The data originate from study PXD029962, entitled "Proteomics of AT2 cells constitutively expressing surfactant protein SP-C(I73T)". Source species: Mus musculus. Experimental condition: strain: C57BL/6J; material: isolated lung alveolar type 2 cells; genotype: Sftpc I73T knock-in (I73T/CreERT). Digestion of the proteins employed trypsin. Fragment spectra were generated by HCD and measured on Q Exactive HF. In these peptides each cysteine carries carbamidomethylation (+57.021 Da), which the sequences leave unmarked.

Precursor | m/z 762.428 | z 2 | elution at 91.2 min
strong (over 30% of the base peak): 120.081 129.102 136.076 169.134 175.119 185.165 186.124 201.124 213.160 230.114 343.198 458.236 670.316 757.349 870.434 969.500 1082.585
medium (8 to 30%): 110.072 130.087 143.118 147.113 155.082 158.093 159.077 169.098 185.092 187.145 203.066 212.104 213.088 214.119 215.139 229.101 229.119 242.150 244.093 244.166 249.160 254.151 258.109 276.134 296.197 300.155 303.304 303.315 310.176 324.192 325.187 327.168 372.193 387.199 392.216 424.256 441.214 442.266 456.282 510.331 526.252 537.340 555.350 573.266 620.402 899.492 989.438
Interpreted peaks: 175.12 (y(1) +R) | 387.20 (y(3) +PD) | 458.24 (y(4) +A) | 573.27 (y(5) +D) | 670.32 (y(6) +P) | 757.35 (y(7) +S) | 870.43 (y(8) +L) | 969.50 (y(9) +V) | 1082.59 (y(10) +L) | 213.16 (b(2) +VL) | 442.27 (b(4) +TQ) | 555.35 (b(5) +L) | 158.09 (y(1)-NH3) | 441.21 (y(4)-NH3) | 296.20 (b(3)-H2O) | 424.26 (b(4)-H2O) | 537.34 (b(5)-H2O) | 185.17 (a(2)) | 169.10 (int(AP)) | 185.09 (int(SP)) | 187.15 (int(LT-CO)) | 201.12 (int(LS)) | 212.10 (int(TQ-H2O)) | 213.09 (int(PD)) | 215.14 (int(LT)) | 230.11 (int(TQ)) | 242.15 (int(QL)) | 325.19 (int(LTQ-H2O)) | 343.20 (int(LTQ)) | 456.28 (int(LTQL))
Peptide call: VLTQLVLSPDAPDR, 99%
Formula: C67H114N18O22; Monoisotopic mass: 1522.8355 Da; Intensity explained: 58%; Protein match: RNA polymerase II subunit A C-terminal domain phosphatase (Ctdp1, Q7TSG2); Order not shown by the fragments: V1-L2, T3-Q4, P12-D13